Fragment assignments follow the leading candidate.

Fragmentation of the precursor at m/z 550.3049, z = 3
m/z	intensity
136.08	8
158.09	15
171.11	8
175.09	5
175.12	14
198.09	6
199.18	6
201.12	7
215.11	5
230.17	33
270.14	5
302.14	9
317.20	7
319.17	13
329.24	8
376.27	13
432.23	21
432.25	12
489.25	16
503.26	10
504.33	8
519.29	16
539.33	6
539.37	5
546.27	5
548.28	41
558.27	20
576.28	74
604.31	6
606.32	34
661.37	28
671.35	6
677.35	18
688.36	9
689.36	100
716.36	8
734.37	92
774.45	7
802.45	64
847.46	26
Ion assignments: [(158.09, "y1-NH3"), (171.11, "internal-LG"), (175.12, "y1"), (201.12, "internal-SL"), (215.11, "y2-NH3"), (230.17, "tag ion"), (302.14, "y3-NH3"), (317.20, "b1"), (319.17, "y3"), (432.23, "b2"), (432.25, "y4"), (489.25, "b3"), (519.29, "y5"), (548.28, "a4"), (558.27, "b4-H2O"), (576.28, "b4"), (606.32, "y6"), (661.37, "a5"), (671.35, "b5-H2O"), (677.35, "y7"), (689.36, "b5"), (716.36, "y8-H2O"), (734.37, "y8"), (774.45, "a6"), (802.45, "b6"), (847.46, "y9")]
Proposed peptides:
1) (tmt)-SDGSLLLGASSLSGR: 0.99
PTMs: a TMT 6/10/11-plex tag on the N-terminus | Chemical formula: C66[13C]4H122N19[15N]O25 | Monoisotopic mass: 1647.8995 Da | Mass error: -4.0 ppm | Backbone bonds with an ion: 13 of 14 | Taxon: Rattus norvegicus | Measured neutral mass: 1647.893 Da | Residues the ladder does not order: S13-G14

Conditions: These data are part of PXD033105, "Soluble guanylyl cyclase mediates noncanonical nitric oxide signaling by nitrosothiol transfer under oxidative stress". Species listed for the study: Mus musculus and Rattus norvegicus. Proteolysis was carried out with trypsin. Data were collected on Q Exactive HF.